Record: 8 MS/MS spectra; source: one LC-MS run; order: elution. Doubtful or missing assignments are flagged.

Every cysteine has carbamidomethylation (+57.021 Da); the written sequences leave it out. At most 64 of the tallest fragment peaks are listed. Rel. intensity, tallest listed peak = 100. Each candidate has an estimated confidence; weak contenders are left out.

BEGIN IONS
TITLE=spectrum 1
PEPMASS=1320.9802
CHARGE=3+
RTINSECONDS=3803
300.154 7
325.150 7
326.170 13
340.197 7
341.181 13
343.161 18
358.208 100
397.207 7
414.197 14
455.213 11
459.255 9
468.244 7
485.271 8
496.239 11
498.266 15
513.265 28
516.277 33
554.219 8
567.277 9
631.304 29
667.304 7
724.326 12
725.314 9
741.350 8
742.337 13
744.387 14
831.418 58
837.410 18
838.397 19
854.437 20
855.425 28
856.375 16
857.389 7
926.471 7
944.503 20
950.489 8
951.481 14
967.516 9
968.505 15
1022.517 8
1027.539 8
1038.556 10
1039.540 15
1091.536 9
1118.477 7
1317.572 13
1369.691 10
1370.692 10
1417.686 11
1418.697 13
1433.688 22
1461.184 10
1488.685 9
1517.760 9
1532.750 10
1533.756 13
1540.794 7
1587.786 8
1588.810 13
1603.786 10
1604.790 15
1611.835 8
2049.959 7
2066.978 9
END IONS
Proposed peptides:
- AVENVNN[Deamidated]IIAPEVEGMNVFDQAAVDNLM[Oxidation]ISLDGTPNK picked at isotope +2 45%
- AVENVN[Deamidated]NIIAPEVEGMNVFDQAAVDNLM[Oxidation]ISLDGTPNK picked at isotope +2 40%
- anything else 15%
Taxon: Acetivibrio thermocellus
Matched peaks (best match): 300.15 [b3], 325.15 [int. VEN-H2O], 326.17 [int. PEV], 340.20 [y3-H2O], 341.18 [y3-NH3], 343.16 [int. VEN], 358.21 [y3], 397.21 [int. APEV], 414.20 [b4], 455.21 [int. PEVE], 459.26 [y4], 485.27 [a5], 496.24 [b5-NH3], 498.27 [y5-H2O], 513.27 [b5], 516.28 [y5], 631.30 [y6], 724.33 [b7-H2O], 725.31 [b7-NH3], 742.34 [b7], 744.39 [y7], 831.42 [y8], 837.41 [b8-H2O], 838.40 [b8-NH3], 855.43 [b8], 944.50 [y9], 950.49 [b9-H2O], 951.48 [b9-NH3], 968.51 [b9], 1022.52 [b10-NH3], 1027.54 [y10-CH4SO], 1039.54 [b10], 1091.54 [y10], 1369.69 [y13-CH4SO], 1370.69 [y13-CH4SO 13C], 1433.69 [y13], 1532.75 [y14], 1533.76 [y14 13C], 1603.79 [y15], 1604.79 [y15 13C]

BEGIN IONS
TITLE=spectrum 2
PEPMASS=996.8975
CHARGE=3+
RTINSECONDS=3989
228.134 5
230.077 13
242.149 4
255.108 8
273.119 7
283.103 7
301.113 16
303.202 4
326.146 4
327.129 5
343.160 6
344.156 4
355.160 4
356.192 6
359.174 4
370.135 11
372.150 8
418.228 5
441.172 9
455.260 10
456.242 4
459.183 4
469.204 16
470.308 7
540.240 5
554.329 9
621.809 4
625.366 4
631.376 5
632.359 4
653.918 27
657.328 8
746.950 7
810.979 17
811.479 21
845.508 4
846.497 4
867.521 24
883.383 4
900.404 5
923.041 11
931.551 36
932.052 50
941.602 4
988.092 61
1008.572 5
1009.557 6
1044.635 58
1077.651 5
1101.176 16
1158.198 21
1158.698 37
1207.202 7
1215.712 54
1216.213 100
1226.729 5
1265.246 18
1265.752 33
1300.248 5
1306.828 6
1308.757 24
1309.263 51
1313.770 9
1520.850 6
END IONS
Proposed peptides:
- ADGGASVDNLLLQIQADVLGLAVQRPVVR picked at isotope +1 99%
Modified residues: none
Chemical formula: C130H223N39O41
Taxon: Coprothermobacter proteolyticus
Order not fixed by the main ion series: A1-G4, A16-D17, V18-R25, P26-R29
Matched peaks: 228.13 [int. NL], 230.08 [int. DN], 242.15 [int. LQ], 273.12 [a4], 283.10 [b4-H2O], 301.11 [b4], 343.16 [int. DNL], 344.16 [a5], 372.15 [b5], 441.17 [b6-H2O], 456.24 [int. DNLL], 459.18 [b6], 470.31 [y4], 540.24 [b7-H2O], 653.92 [y12^2], 746.95 [y14^2], 810.98 [y15^2], 811.48 [y15^2 13C], 867.52 [y16^2], 883.38 [b10-NH3], 900.40 [b10], 923.04 [y17-NH3^2], 931.55 [y17^2], 932.05 [y17^2 13C], 988.09 [y18^2], 1044.64 [y19^2], 1077.65 [y10-NH3], 1101.18 [y20^2], 1158.20 [y21^2], 1158.70 [y21^2 13C], 1207.20 [y22-NH3^2], 1215.71 [y22^2], 1216.21 [y22^2 13C], 1265.25 [y23^2], 1265.75 [y23^2 13C], 1300.25 [y24-NH3^2], 1306.83 [y12], 1308.76 [y24^2], 1309.26 [y24^2 13C]

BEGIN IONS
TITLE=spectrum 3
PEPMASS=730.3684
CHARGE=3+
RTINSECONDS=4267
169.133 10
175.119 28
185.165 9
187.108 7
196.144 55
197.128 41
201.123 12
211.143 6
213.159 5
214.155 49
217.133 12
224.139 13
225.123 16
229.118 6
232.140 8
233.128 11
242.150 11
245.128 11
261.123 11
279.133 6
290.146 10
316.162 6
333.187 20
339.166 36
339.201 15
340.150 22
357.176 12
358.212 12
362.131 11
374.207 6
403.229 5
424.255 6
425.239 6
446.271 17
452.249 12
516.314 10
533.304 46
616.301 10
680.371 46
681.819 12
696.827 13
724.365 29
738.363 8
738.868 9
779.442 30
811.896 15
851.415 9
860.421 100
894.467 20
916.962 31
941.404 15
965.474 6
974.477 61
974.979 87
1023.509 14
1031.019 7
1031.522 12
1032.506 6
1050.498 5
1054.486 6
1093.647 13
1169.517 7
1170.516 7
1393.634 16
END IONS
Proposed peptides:
- QIDLPFLMSVEDVFSITGR plus a sodium ion in place of a proton (+21.982 Da), site not determined 90%
Taxon: Thermoclostridium stercorarium
Matched peaks: 175.12 [y1], 187.11 [int. SV], 201.12 [int. SI], 211.14 [int. LP], 214.16 [a2], 217.13 [int. PF-CO], 224.14 [b2-H2O], 225.12 [b2-NH3], 229.12 [int. ID], 232.14 [y2], 242.15 [b2], 245.13 [int. PF], 316.16 [y3-NH3], 333.19 [y3], 339.17 [b3-H2O], 340.15 [b3-NH3], 357.18 [b3], 358.21 [int. LPF], 446.27 [y4], 452.25 [b4-H2O], 533.30 [y5], 616.30 [y11^2], 680.37 [y6], 681.82 [y12^2], 724.37 [parent-H2O^3], 738.36 [y13^2], 738.87 [y13^2 13C], 779.44 [y7], 811.90 [y14^2], 851.42 [y15-H2O^2], 860.42 [y15^2], 894.47 [y8], 916.96 [y16^2], 965.47 [y17-H2O^2], 974.48 [y17^2], 974.98 [y17^2 13C], 1031.02 [y18^2], 1031.52 [y18^2 13C], 1393.63 [b12-NH3]

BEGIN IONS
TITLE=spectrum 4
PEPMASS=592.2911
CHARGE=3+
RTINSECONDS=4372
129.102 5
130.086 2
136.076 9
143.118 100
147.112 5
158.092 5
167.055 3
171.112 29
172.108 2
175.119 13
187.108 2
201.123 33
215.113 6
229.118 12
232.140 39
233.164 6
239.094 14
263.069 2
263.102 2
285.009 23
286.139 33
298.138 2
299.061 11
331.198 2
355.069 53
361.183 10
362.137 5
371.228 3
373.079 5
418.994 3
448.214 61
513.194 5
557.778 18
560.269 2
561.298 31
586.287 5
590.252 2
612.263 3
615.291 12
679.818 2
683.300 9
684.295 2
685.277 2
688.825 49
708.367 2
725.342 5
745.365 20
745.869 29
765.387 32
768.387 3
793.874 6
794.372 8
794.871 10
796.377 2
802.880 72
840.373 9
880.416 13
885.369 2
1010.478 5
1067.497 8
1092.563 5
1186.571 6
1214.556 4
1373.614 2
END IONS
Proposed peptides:
- GIDIFDLVDGFISEGR with a sodium ion in place of a proton (+21.982 Da); the site is not settled 90%
Taxon: Acetivibrio thermocellus
Matched peaks: 143.12 [a2], 158.09 [y1-NH3], 171.11 [b2], 175.12 [y1], 201.12 [int. IS], 215.11 [y2-NH3], 229.12 [int. ID], 232.14 [y2], 286.14 [b3], 361.18 [y3], 448.21 [y4], 513.19 [int. DIFD[Cation:Na]], 561.30 [y5], 586.29 [parent-H2O^3], 615.29 [y11^2], 679.82 [y12-H2O^2], 683.30 [b6], 688.83 [y12^2], 708.37 [y6], 745.37 [y13^2], 745.87 [y13^2 13C], 765.39 [y7], 768.39 [a7], 793.87 [y14-H2O^2], 794.37 [y14-NH3^2], 794.87 [y14-NH3^2 13C], 796.38 [b7], 802.88 [y14^2], 880.42 [y8], 1010.48 [b9], 1067.50 [b10], 1092.56 [y10]

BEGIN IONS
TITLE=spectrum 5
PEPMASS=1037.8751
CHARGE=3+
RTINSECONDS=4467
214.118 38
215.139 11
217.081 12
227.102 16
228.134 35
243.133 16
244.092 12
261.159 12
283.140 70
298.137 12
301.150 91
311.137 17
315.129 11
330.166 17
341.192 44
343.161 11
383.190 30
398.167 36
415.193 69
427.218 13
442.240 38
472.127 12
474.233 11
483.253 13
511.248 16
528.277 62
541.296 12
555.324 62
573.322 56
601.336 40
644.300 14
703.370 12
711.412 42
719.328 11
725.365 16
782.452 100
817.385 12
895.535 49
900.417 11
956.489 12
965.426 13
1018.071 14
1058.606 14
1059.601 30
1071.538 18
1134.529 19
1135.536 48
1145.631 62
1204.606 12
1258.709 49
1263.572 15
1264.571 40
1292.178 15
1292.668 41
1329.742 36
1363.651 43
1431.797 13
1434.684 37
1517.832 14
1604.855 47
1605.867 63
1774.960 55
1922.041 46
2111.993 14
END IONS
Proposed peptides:
- NSVNIFSGQELFGLSSTALSYIAGVLTHGK picked at isotope +1 90%
- NSVNIFSGQ[Deamidated]ELFGLSSTALSYIAGVLTHGK 5%
The 1 Da shift has two readings: isotope or deamidation.
Modified residues: none
Chemical formula: C140H220N36O44
Taxon: Coprothermobacter proteolyticus
Order not fixed by the main ion series: N1-V3, F6-E10, G13-L14, S16-T17, G24-V25, H28-K30
Matched peaks (best match): 214.12 [int. VN], 215.14 [int. LT], 228.13 [int. NI], 243.13 [int. EL], 261.16 [int. IF], 283.14 [b3-H2O], 301.15 [b3], 315.13 [int. GQE], 341.19 [y3], 398.17 [b4-NH3], 415.19 [b4], 442.24 [y4], 511.25 [b5-NH3], 528.28 [b5], 555.32 [y5], 573.32 [y11^2], 711.41 [y7], 782.45 [y8], 895.54 [y9], 1018.07 [y20^2], 1058.61 [y10], 1059.60 [y10 13C], 1145.63 [y11], 1258.71 [y12], 1292.18 [y25^2], 1292.67 [y25^2 13C], 1329.74 [y13], 1517.83 [y15], 1604.86 [y16], 1605.87 [y16 13C], 1774.96 [y18], 1922.04 [y19]

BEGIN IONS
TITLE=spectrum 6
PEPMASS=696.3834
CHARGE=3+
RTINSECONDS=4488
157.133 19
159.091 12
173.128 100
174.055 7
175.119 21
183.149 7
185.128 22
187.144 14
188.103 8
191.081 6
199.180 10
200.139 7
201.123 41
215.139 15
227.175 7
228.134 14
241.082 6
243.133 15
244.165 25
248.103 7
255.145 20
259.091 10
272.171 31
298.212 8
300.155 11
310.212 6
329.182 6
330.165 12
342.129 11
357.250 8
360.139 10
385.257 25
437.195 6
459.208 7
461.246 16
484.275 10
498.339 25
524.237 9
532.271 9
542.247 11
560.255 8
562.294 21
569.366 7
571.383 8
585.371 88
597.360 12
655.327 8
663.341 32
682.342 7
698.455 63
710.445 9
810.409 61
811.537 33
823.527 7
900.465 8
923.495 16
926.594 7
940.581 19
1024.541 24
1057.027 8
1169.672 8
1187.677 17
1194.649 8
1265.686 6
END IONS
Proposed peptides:
- SIEETLNLGW[Trp->Kynurenin]ELLSLLPR 90%
Modified residues: oxidation to kynurenine on W10
Chemical formula: C94H155N23O30
Precursor mass error: -1.3 ppm
Taxon: Methanothermobacter thermautotrophicus
Order not fixed by the main ion series: S1-I2, L6-L8, G9-W10
Matched peaks: 159.09 [imm. W], 173.13 [a2], 175.12 [y1], 187.14 [int. TL-CO], 199.18 [int. LL-CO], 200.14 [int. LN-CO], 201.12 [b2], 215.14 [int. TL], 227.18 [int. LL], 228.13 [int. LN], 241.08 [int. EE-H2O], 243.13 [int. IE], 248.10 [int. GW[Trp->Kynurenin]], 255.15 [y2-NH3], 259.09 [int. EE], 272.17 [y2], 329.18 [int. TLN], 330.17 [b3], 342.13 [int. EET-H2O], 360.14 [int. EET], 385.26 [y3], 459.21 [b4], 498.34 [y4], 542.25 [b5-H2O], 560.26 [b5], 585.37 [y5], 655.33 [b6-H2O], 698.46 [y6], 811.54 [y7], 900.47 [b8], 940.58 [y8], 1169.67 [y10-H2O], 1187.68 [y10]

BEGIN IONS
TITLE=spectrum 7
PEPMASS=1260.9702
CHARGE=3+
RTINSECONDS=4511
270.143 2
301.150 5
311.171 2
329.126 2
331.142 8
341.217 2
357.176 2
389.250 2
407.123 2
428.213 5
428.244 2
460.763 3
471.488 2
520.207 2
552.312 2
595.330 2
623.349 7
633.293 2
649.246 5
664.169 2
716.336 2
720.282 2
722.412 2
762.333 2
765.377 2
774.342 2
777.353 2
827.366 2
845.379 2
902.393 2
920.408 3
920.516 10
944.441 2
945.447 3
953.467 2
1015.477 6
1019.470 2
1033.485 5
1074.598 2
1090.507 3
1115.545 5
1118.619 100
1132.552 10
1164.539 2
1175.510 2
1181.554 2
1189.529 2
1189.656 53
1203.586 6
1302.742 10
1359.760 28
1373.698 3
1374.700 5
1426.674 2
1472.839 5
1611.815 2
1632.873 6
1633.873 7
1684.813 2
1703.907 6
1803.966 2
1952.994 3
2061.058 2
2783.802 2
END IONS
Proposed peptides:
- ISGDM[Oxidation]LEASLVAGLCSVGAEVACLGIAPTPTVAYLTR picked at isotope +2 99%
Modified residues: oxidation on M5
Chemical formula: C163H272N42O54S3
Taxon: Acetivibrio thermocellus
Order not fixed by the main ion series: I1-M5, A8-S9, G13-L14, C15-V21, P28-T29, P30-T31, L35-R37
Matched peaks: 270.14 [int. APT], 331.14 [int. GLC], 341.22 [int. LVAG], 357.18 [int. VGAE], 389.25 [y3], 407.12 [int. SGDM[Oxidation]], 460.76 [y8^2], 520.21 [b5], 552.31 [y4], 595.33 [y11^2], 623.35 [y5], 633.29 [b6], 722.41 [y6], 762.33 [b7], 902.39 [b9-H2O], 920.41 [b9], 920.52 [y8], 1015.48 [b10-H2O], 1033.49 [b10], 1118.62 [y10], 1132.55 [b11], 1189.66 [y11], 1203.59 [b12], 1302.74 [y12], 1359.76 [y13], 1373.70 [b14], 1374.70 [b14 13C], 1472.84 [y14], 1632.87 [y15], 1633.87 [y15 13C], 1703.91 [y16]

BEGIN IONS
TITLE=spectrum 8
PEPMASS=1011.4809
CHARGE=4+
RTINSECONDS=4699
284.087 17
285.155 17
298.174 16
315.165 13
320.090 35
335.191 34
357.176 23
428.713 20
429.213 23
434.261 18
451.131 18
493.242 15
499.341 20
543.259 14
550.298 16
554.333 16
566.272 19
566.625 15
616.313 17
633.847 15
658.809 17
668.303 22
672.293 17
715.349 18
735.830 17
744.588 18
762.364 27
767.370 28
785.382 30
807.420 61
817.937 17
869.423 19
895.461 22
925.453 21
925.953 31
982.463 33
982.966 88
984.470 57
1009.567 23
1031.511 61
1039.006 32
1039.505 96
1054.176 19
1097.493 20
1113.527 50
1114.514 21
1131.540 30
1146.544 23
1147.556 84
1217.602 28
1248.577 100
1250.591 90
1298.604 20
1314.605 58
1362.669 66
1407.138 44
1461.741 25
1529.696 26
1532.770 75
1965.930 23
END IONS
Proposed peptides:
- VDQGGGGTIAQFVANMGM[Oxidation]DVIDCGVAVLSMHSPFEVTSK picked at isotope +2 45%
- VDQGGGGTIAQFVANM[Oxidation]GMDVIDCGVAVLSMHSPFEVTSK picked at isotope +2 35%
- VDQGGGGTIAQFVAN[Deamidated]M[Oxidation]GMDVIDCGVAVLSMHSPFEVTSK picked at isotope +1 5%
Taxon: Acetivibrio thermocellus
Matched peaks (best match): 285.16 [int. VAN], 315.17 [a3], 320.09 [int. GM[Oxidation]D], 335.19 [y3], 434.26 [y4], 451.13 [int. MGM[Oxidation]D], 672.29 [b8], 767.37 [b9-H2O], 785.38 [b9], 807.42 [y7], 982.46 [y18^2], 982.97 [y18^2 13C], 984.47 [b11], 1031.51 [y9], 1039.01 [y19^2], 1039.51 [y19^2 13C], 1113.53 [b12-H2O], 1114.51 [b12-NH3], 1131.54 [b12], 1314.61 [y38^3], 1362.67 [y12], 1461.74 [y13], 1529.70 [b16-NH3], 1532.77 [y14]

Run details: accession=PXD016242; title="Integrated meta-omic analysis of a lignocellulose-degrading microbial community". Recorded for this sample: organism: SEM1b microbial consortium (Ruminiclostridium thermocellum, Coprothermobacter proteolyticus, Methanothermobacter thermautotrophicus and others); material: cells from culture; medium: spruce cellulose medium; time: 18 h. The digestion used trypsin. Spectra from Q Exactive, fragmentation method HCD.